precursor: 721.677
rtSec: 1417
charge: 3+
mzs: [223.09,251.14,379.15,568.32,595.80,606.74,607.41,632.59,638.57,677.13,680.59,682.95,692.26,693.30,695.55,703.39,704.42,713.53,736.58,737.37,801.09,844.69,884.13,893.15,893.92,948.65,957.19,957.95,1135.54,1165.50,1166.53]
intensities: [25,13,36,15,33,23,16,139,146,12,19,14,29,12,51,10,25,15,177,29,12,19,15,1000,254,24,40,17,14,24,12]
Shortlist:
- SYQPSEPSGPAEPVNRYER (prob. 90%)
Molecular formula: C93H139N27O33; Cleavages seen: 3 of 18; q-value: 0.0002; Measured neutral mass: 2162.009 Da; Residues the ladder does not order: S1-Y2, P4-E6, P7-R19
Peaks accounted for:
736.58	y_13^2
893.15	y_16^2
595.80	y_16^3
957.19	y_17^2
638.57	y_17^3
251.14	b_2
379.15	b_3
692.26	b_6
632.59	y_17-H2O^3
223.09	a_2
693.30	b_6 13C

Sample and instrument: Material from Mycobacterium tuberculosis variant bovis BCG was analysed. The proteomes of membrane vesicles (extracellular vesicles) from Mycobacterium bovis BCG were compared between two culture conditions: static culture in Sauton's medium, used for vaccine production, and planktonic culture in Mueller-Hinton II broth. Two samples came from each condition. The sample: strain: BCG; material: membrane vesicles; extract: SDS-PAGE in-gel tryptic digest. Protein cleavage by trypsin. Run on LTQ Orbitrap Velos Pro. Expect fragment mass errors of up to 0.5 m/z.